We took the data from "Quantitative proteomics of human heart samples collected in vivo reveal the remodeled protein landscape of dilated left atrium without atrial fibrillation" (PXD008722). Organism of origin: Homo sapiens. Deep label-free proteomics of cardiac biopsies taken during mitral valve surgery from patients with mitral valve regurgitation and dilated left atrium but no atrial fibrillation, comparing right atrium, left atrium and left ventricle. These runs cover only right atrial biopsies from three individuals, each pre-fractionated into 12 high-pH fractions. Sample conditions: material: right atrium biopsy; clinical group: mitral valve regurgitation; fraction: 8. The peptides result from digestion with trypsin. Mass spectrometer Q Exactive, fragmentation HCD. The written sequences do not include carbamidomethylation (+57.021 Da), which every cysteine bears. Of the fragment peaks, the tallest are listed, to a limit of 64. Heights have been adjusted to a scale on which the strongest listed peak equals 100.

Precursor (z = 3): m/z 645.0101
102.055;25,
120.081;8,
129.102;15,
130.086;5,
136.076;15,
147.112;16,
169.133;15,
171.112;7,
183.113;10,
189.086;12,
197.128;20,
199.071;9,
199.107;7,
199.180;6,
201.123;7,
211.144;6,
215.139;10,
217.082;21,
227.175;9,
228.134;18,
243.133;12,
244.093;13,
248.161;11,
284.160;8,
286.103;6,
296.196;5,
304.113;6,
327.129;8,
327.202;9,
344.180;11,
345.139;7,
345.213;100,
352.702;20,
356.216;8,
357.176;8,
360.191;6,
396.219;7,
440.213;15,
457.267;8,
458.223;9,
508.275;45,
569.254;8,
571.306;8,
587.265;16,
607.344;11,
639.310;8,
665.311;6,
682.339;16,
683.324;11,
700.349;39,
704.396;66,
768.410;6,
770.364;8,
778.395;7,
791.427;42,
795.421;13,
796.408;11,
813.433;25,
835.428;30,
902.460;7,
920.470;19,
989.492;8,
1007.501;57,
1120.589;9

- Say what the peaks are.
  {"imm E": 102.055, "y1-H2O": 129.102, "y1-NH3": 130.086, "imm Y": 136.076, "y1": 147.112, "PV-CO internal": 169.133, "PT-CO internal": 171.112, "LS-H2O internal": 183.113, "SE-CO internal": 189.086, "PV internal": 197.128, "SE-H2O internal": 199.071, "PT internal": 199.107, "LL-CO internal": 199.180, "LS internal": 201.123, "TL internal": 215.139, "SE internal": 217.082, "LL internal": 227.175, "b2": 228.134, "LE internal": 243.133, "NE internal": 244.093, "y2": 248.161, "SPV internal": 284.160, "SES-H2O internal": 286.103, "SES internal": 304.113, "NET-H2O internal": 327.129, "y3-H2O": 327.202, "ETL internal": 344.180, "NET internal": 345.139, "y3": 345.213, "y6²⁺": 352.702, "LEL internal": 356.216, "b3": 357.176, "PVY internal": 360.191, "y7²⁺": 396.219, "b4-H2O": 440.213, "TLEL internal": 457.267, "b4": 458.223, "y4": 508.275, "b5": 571.306, "y5": 607.344, "b6-H2O": 682.339, "b6-NH3": 683.324, "b6": 700.349, "y6": 704.396, "y7": 791.427, "b7-H2O": 795.421, "b7-NH3": 796.408, "b7": 813.433, "y8-H2O": 902.460, "y8": 920.470, "y9-H2O": 989.492, "y9": 1007.501, "y10": 1120.589}

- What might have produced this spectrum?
  INETLELLSESPVYPTK, 0.99

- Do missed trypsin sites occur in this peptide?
  Count: 0.

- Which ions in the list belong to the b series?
  b2, b3, b4, b5, b6 and b7.

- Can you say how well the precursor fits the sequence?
  The calculated m/z equals 645.0103; accordingly, the error equals -0.4 ppm.